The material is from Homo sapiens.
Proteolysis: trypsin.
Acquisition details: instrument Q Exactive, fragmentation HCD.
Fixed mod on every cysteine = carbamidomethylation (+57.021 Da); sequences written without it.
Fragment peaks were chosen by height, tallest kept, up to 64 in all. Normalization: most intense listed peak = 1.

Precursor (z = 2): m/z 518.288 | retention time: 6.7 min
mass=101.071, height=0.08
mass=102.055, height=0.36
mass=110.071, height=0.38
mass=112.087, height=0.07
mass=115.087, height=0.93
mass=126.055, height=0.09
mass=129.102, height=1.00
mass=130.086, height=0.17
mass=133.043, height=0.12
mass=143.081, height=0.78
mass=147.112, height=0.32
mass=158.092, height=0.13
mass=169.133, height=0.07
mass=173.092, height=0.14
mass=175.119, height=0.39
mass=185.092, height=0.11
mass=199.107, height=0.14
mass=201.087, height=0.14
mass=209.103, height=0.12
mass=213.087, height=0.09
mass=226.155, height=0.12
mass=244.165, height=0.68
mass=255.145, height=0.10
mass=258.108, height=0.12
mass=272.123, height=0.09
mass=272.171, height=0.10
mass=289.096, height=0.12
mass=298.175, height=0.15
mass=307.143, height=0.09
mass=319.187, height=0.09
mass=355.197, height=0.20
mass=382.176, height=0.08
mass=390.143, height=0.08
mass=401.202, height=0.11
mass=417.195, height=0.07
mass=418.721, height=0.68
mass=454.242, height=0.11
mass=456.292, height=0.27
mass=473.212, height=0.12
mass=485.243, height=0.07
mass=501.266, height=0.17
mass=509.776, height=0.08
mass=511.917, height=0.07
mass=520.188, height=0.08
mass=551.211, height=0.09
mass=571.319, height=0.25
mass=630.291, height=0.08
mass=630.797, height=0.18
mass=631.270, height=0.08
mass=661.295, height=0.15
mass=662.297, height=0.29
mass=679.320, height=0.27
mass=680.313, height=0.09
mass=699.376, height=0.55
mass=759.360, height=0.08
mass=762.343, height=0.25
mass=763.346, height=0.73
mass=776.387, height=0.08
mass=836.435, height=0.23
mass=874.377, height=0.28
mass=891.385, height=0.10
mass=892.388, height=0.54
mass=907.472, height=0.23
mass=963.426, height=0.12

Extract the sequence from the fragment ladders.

Precursor at m/z 518.288 and 2+, hence neutral mass 1034.561 Da.

y-ion series, C-terminus onward, starting at 19.018 (water plus a proton):
y1 175.119: +156.101 = R
y2 272.171: +97.052 = P
y4 456.292: +184.121 = possibly A + L/I
y5 571.319: +115.027 = D
y6 699.376: +128.057 = Q
y7 836.435: +137.059 = H
y8 907.472: +71.037 = A
The whole peptide (MH+) lies 128.10 above the last y ion, matching K

The steps fix KAHQD[gap 184.121]PR, where a mass stands for residues that they leave open.

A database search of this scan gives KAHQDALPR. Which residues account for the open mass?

The gap of 184.121 is AL, calculated 184.121.
The whole peptide comes to 1034.562 Da, against 1034.561 measured.

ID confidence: almost certain
Assigned peaks: 101.071 -> imm(Q), 110.071 -> imm(H), 112.087 -> imm(R-NH3), 158.092 -> y1-NH3, 175.119 -> y1, 255.145 -> y2-NH3, 272.171 -> y2, 319.187 -> b3-H2O, 418.721 -> y7²⁺, 454.242 -> y8²⁺, 456.292 -> y4, 509.776 -> prec-NH3²⁺, 571.319 -> y5, 699.376 -> y6, 836.435 -> y7, 907.472 -> y8